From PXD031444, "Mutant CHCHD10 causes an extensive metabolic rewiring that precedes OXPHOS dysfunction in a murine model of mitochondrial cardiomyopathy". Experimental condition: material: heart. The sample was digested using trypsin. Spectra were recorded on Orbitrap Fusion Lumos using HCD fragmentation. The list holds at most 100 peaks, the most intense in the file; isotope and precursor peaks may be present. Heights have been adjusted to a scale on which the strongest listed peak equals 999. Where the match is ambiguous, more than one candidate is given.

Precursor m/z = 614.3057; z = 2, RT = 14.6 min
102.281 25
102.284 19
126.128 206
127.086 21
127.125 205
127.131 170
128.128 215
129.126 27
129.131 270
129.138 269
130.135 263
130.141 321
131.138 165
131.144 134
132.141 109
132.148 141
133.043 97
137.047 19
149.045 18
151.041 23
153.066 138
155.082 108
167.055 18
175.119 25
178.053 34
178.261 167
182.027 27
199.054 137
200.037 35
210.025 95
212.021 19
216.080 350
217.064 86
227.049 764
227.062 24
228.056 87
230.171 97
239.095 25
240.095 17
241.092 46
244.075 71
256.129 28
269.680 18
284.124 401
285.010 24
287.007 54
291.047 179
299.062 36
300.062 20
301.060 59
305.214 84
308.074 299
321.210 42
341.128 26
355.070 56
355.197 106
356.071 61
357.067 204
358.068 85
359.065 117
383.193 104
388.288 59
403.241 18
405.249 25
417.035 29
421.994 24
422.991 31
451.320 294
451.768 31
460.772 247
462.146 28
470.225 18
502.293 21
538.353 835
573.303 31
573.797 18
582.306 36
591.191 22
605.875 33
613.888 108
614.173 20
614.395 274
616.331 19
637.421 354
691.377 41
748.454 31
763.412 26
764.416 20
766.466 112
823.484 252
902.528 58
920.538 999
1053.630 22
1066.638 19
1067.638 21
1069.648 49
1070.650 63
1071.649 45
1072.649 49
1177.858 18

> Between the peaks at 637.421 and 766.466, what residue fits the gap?
The gap is 129.045, which matches glutamate (E), residue mass 129.043.

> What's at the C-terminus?
Lysine, K.

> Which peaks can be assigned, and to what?
- reporter, 126.128
- internal PG-CO, 127.086
- reporter, 127.125
- reporter, 127.131
- reporter, 128.128
- reporter, 129.126
- reporter, 129.131
- reporter, 129.138
- reporter, 130.135
- reporter, 130.141
- reporter, 131.138
- reporter, 131.144
- reporter, 132.141
- reporter, 132.148
- immonium C(cam), 133.043
- internal PG, 155.082
- b2-CH4SO, 244.075
- internal PGE, 284.124
- cleaved tag, 305.214
- b2, 308.074
- b3-CH4SO, 341.128
- internal PGEV, 383.193
- y5-H2O²⁺, 403.241
- y1, 451.320
- y6-H2O²⁺, 451.768
- y6²⁺, 460.772
- b4, 462.146
- internal PGEVS, 470.225
- y2, 538.353
- prec-CH4SO²⁺, 582.306
- b5, 591.191
- y3, 637.421
- y4-H2O, 748.454
- y4, 766.466
- y5, 823.484
- y6-H2O, 902.528
- y6, 920.538

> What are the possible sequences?
C(+57.02)M(+15.99)PGEVSK(+304.21) (confidence 99%)

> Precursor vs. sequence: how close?
Taking 614.3053 as the calculated m/z, the error equals +0.7 ppm.

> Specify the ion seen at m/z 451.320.
The m/z 451.320 peak is y1, meaning the last residue (K), charge 1+.